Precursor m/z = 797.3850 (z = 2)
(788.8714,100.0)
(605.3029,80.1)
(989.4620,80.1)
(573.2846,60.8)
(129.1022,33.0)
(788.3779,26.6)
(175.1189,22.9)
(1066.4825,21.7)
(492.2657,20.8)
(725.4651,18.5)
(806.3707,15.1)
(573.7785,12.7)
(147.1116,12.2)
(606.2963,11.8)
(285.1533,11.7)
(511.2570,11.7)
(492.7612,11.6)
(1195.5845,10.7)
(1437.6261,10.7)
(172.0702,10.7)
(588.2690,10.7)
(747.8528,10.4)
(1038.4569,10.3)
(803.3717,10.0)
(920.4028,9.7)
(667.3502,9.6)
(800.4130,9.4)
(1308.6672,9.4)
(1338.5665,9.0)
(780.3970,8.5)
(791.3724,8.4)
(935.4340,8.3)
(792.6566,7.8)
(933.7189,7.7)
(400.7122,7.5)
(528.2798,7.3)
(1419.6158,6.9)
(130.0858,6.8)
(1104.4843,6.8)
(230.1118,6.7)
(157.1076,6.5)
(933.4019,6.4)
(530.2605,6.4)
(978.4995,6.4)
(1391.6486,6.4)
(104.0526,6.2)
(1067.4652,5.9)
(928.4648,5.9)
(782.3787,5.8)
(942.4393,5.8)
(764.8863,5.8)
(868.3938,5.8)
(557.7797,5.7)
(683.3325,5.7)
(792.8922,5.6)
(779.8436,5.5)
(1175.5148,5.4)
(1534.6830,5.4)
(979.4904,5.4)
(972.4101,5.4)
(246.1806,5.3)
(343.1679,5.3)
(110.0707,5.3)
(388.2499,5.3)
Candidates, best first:
1) RVYADWGSMPANAR: 0.99
Calculated mass: 1592.7518 Da | Precursor mass error: +2.3 ppm | Explained intensity: 48% | Source protein: Uncharacterized protein (Amuc_1656, B2UM31) | Protein positions: 73-86 | Taxon: Akkermansia muciniphila | Termini: one end was not made by the enzyme
Annotated peaks: [(788.8714, "precursor-NH3++"), (605.3029, "b5"), (989.4620, "y9"), (788.3779, "precursor-H2O++"), (175.1189, "y1"), (1066.4825, "b9"), (511.2570, "y5-NH3"), (588.2690, "y11++"), (803.3717, "y8"), (1338.5665, "y12"), (791.3724, "b6"), (935.4340, "b8"), (528.2798, "y5"), (1104.4843, "y10"), (157.1076, "y1-H2O"), (104.0526, "immonium M"), (1175.5148, "y11"), (343.1679, "y3-NH3")]

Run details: Sampled organism(s): Akkermansia muciniphila ATCC BAA-835. Sample details: strain: MucT (ATCC BAA-835); material: cells; medium: basal medium; treatment: vehicle control; time: 12 h. The proteins were cleaved with trypsin. Tandem mass spectra were obtained on Orbitrap Exploris 480 by means of HCD fragmentation.